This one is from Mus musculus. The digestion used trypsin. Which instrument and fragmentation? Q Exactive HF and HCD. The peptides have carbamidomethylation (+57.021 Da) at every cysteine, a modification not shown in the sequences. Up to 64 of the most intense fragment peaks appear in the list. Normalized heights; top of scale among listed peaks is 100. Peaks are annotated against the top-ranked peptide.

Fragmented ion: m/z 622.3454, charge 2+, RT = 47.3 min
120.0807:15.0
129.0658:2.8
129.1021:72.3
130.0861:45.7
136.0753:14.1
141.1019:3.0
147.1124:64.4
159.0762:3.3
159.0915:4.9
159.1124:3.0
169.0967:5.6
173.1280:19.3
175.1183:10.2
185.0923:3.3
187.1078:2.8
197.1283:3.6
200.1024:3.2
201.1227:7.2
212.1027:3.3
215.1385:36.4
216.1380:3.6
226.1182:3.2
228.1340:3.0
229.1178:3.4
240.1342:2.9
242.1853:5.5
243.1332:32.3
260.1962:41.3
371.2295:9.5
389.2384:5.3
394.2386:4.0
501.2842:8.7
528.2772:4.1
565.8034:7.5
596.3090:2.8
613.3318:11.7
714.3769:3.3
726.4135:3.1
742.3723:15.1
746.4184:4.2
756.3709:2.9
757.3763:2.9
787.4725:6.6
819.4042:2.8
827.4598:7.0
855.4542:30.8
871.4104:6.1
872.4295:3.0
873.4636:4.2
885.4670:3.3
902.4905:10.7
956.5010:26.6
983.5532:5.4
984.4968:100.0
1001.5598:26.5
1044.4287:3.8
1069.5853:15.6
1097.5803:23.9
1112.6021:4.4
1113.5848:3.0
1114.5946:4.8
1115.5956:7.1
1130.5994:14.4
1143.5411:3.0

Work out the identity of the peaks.
y1 +K 147.1124, y2 +L 260.1962, y3 +E 389.2384, y6 +RLE 787.4725, y6++ 394.2386, y7 +D 902.4905, y8 +V 1001.5598, y8++ 501.2842, y9 +E 1130.5994, y9++ 565.8034, b2 +LE 243.1332, b5 +VDR 613.3318, b6 +L 726.4135, b7 +E 855.4542, b8 +E 984.4968, b9 +L 1097.5803, y1-H2O 129.1021, y1-NH3 130.0861, y2-H2O 242.1853, y3-H2O 371.2295, y7-NH3 885.4670, y8-H2O 983.5532, y9-NH3 1113.5848, a2 215.1385, a7 827.4598, a8 956.5010, a9 1069.5853, int(EV-CO) 201.1227, int(EV) 229.1178, int(RLEE) 528.2772

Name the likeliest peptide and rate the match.
LEVDRLEELK
Match probability: 99%
Other candidates: nothing close

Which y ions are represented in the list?
y1, y2, y3, y6, y7, y8 and y9.

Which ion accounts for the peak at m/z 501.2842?
m/z: 501.2842 | Ion: y8++ | Description: the last 8 residues (VDRLEELK), charge 2+

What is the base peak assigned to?
m/z 984.4968 is assigned as b8, that is, the first 8 residues (LEVDRLEE), charge 1+.